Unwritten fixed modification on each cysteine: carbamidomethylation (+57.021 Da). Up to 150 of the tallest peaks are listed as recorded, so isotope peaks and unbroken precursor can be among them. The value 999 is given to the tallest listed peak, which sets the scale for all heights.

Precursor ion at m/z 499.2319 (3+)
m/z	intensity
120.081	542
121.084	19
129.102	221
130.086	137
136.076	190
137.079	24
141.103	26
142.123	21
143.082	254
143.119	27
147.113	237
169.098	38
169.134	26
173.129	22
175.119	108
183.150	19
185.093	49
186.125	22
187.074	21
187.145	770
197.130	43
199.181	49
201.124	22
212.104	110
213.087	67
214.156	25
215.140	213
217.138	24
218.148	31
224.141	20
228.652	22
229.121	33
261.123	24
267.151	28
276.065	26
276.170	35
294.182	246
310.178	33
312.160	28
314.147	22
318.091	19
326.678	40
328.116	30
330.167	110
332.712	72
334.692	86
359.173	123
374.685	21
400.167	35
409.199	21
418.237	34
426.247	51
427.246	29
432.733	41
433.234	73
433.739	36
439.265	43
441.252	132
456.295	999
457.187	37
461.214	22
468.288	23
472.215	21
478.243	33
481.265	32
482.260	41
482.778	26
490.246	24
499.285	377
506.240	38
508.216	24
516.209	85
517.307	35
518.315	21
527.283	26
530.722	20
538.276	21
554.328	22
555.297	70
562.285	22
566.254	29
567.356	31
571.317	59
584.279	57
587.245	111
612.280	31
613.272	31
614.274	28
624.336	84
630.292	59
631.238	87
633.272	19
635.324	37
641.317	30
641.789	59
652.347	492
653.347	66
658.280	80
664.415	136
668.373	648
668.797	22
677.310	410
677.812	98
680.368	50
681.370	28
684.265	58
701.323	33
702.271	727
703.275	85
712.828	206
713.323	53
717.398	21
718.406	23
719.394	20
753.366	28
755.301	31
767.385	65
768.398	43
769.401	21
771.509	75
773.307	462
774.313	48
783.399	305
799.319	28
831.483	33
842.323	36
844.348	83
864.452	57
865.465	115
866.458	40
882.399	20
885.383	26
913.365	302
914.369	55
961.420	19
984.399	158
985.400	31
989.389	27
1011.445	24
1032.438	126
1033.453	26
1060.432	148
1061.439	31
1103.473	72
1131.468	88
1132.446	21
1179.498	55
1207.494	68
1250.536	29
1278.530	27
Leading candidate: AAADREDDPNFFK
Estimated confidence: very high
Mods: none; Error: -0.0 ppm; Intensity explained: 29%; Protein: Glutamate dehydrogenase 1, mitochondrial (Glud1, P26443); Location: 56-68; Neutral mass: 1494.674 Da; Peptide ends: one end was not made by the enzyme; Residues whose order the peaks leave open: none
Ion assignments: 120.081 imm(F) | 652.347 y5 | 677.310 y11++ | 143.082 b2 | 294.182 y2 | 147.113 y1 | 129.102 y1-H2O | 712.828 y12++ | 130.086 y1-NH3 | 441.252 y3 | 359.173 int. PNF | 677.812 y11++ isotope | 516.209 int. DRED | 844.348 b8 | 555.297 y4 | 653.347 y5 isotope | 767.385 y6 | 641.789 y10++ | 584.279 y9++ | 326.678 y5++ | 506.240 int. PNFF | 635.324 y5-NH3 | 276.170 y2-H2O | 328.116 int. DDP | 1011.445 y8 | 186.125 a3 | 668.797 y11-NH3++ | 538.276 y4-NH3 | 472.215 int. ADRE | 882.399 y7 | 121.084 imm(F) isotope | 633.272 y10-NH3++

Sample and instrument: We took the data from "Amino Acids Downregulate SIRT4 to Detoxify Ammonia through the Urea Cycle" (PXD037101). Organism: Mus musculus. Enzyme: trypsin. Fragment spectra were generated by HCD and measured on Orbitrap Fusion Lumos.